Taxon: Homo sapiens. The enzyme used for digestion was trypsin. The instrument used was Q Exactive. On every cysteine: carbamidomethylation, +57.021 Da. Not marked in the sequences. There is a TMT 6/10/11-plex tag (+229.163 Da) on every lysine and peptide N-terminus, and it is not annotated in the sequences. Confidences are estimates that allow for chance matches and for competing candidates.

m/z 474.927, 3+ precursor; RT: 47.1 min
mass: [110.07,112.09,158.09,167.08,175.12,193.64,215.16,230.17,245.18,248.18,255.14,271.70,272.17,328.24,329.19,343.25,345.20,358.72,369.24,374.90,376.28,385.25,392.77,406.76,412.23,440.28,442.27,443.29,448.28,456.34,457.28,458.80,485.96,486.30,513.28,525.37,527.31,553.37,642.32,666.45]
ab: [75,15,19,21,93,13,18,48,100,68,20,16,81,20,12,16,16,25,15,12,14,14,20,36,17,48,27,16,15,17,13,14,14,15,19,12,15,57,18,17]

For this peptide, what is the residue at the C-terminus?
Arginine [R].

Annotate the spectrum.
175.12 y1 +R, 272.17 y2 +P, 193.64 b1²⁺ +R, 406.76 b5²⁺, 457.28 b6²⁺ +T, 158.09 y1-NH3, 255.14 y2-NH3, 412.23 y4-H3PO4, 513.28 y5-H3PO4, 642.32 y6-H3PO4, 440.28 b2-NH3, 553.37 b3-NH3, 666.45 b4-NH3, 448.28 b6-H2O²⁺, 527.31 b8-H3PO4²⁺, 442.27 precursor-H3PO4³⁺, 112.09 imm. R-NH3, 230.17 tag ion

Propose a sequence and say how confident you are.
RALLETAS[Phospho]PR [0.98]

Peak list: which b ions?
b1, b5 and b6.